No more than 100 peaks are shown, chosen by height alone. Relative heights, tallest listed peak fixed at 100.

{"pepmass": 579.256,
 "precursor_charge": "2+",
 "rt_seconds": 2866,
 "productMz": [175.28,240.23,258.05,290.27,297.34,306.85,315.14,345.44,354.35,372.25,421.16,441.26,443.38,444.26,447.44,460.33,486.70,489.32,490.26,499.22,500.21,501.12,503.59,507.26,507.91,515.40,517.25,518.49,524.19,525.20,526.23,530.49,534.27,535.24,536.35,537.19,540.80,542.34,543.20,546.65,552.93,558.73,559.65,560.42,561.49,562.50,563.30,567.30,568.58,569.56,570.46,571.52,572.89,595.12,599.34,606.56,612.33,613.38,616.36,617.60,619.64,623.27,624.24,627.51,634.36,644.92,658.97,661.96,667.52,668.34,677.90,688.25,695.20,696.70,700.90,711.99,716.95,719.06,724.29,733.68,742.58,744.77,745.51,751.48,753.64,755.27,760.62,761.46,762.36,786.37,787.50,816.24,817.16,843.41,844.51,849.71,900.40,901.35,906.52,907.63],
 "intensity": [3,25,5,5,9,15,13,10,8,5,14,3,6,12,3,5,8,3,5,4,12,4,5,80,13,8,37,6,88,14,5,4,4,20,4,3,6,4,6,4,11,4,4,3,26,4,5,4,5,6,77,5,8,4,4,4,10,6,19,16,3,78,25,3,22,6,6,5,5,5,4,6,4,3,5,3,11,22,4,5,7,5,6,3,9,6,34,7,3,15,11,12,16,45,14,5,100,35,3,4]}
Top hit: GSIGGYVCMDR
Probability correct: 0.99
Elemental formula: C47H76N14O16S2
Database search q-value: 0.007
Protein match: Fibroblast growth factor 22 (GIV78, Q5GAD8)
Residues: 69-79
Species: Grouper iridovirus
Order taken from the database: G1-S2, D10-R11
Annotation:
900.40 → y8
524.19 → y4
507.26 → y9^2
623.27 → y5
570.46 → precursor-H2O^2
843.41 → y7
517.25 → b6-H2O
901.35 → y8 iso1
240.23 → b3-H2O
624.24 → y5 iso1
634.36 → b7
535.24 → b6
616.36 → b7-H2O
786.37 → y6
844.51 → y7 iso1
421.16 → y3
525.20 → y4 iso1
315.14 → b4
372.25 → b5
290.27 → y2
258.05 → b3
536.35 → b6 iso1

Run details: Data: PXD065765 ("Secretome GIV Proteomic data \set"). The sample under study is from Grouper iridovirus. Conditions of this sample: strain: grouper kidney (GK) cell line; material: culture supernatant (secretome); treatment: Grouper iridovirus infection; dose: MOI 0.1; time: 24 hours post infection; extract: 0.1 µm filtered, 3 kDa concentrated supernatant proteins. The proteins underwent trypsin digestion. Data were collected with CID fragmentation on LTQ Orbitrap Velos. MS2 resolution: low (0.5 m/z tolerance).